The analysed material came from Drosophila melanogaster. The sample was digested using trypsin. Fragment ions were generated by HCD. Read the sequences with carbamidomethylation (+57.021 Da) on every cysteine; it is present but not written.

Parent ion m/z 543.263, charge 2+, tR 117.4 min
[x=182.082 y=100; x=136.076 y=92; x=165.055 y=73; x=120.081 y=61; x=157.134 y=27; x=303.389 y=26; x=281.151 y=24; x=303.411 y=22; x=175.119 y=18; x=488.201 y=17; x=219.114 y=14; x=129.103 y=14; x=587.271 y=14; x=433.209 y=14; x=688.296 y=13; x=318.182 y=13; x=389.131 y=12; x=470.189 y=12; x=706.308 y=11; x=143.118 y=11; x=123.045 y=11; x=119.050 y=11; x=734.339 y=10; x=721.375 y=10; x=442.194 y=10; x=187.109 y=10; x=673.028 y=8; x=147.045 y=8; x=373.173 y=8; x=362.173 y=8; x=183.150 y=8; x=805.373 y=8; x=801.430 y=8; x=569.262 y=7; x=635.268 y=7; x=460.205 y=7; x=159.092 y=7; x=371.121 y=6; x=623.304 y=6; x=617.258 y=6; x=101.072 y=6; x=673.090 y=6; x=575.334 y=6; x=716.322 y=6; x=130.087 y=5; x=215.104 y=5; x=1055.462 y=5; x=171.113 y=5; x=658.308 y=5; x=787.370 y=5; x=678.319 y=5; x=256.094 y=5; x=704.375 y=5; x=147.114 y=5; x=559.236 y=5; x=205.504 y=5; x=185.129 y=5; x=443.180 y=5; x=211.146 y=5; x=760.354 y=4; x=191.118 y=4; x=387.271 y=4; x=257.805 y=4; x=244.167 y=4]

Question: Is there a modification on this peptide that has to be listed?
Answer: No modification to report.

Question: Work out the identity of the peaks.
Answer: {"y1": 182.082, "y2": 281.151, "b2": 215.104, "b4": 373.173, "b5": 488.201, "b6": 587.271, "b7": 734.339, "b8": 805.373, "b5-H2O": 470.189, "b6-H2O": 569.262, "b7-H2O": 716.322, "b8-H2O": 787.370, "a2": 187.109, "a5": 460.205, "internal-AV-CO": 143.118, "internal-AV": 171.113, "internal-FA-CO": 191.118, "internal-FA": 219.114, "internal-VFA": 318.182, "internal-DVF": 362.173, "internal-DGTD": 389.131, "internal-DVFA": 433.209, "Imm-F": 120.081, "Imm-Y": 136.076}

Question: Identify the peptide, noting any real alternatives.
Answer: VDGTDVFAVY (confidence 99%)

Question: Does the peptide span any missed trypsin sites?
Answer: The peptide contains none.

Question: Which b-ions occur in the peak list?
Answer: b2, b4, b5, b6, b7 and b8.

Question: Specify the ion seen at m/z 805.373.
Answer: It is b8 at m/z 805.373: the first 8 residues (VDGTDVFA), charge 1+.